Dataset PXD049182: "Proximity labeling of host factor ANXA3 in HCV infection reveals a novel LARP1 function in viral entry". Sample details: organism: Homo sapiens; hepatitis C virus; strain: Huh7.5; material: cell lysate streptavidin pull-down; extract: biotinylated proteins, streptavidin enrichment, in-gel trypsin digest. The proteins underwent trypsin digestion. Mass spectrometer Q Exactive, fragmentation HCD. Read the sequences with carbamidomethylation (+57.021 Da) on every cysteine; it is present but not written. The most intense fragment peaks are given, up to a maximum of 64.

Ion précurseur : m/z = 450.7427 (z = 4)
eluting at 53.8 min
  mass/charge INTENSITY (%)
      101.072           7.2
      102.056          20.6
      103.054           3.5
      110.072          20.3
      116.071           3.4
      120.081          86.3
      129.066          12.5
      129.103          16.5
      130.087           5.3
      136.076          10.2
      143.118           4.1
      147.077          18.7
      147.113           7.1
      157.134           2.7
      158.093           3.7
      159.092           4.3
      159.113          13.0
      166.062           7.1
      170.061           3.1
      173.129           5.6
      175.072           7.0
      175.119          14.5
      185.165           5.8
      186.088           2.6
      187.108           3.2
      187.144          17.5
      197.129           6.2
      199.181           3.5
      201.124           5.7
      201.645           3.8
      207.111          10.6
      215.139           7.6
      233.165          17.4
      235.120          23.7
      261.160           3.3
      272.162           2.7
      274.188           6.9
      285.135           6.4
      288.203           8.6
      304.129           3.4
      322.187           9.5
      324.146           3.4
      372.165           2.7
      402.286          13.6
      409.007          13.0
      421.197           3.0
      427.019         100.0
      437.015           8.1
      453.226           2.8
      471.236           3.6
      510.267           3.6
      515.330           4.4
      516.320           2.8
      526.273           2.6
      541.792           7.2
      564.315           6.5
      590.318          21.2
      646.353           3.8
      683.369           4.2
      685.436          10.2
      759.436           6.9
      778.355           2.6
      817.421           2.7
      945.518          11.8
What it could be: {"SSFLSVPHWIEDVRK": "99%"}
Modifications: none
Elemental formula: C83H126N22O23
Precursor mass error: +2.8 ppm
Cleavages seen: 9 of 14
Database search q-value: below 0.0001
Source protein: Ras-related protein Rab-43 (RAB43, Q86YS6)
Observed mass: 1798.942 Da
Explained peaks: 102.056 is imm(E) | 110.072 is imm(H) | 120.081 is imm(F) | 129.103 is y1-H2O | 130.087 is y1-NH3 | 147.077 is a2 | 147.113 is y1 | 159.092 is imm(W) | 175.072 is b2 | 201.645 is y3^2 | 304.129 is b3-H2O | 402.286 is y3 | 421.197 is int. PHW | 541.792 is y8^2 | 590.318 is y9^2 | 646.353 is y5 | 683.369 is y11^2 | 759.436 is y6 | 778.355 is int. PHWIED | 945.518 is y7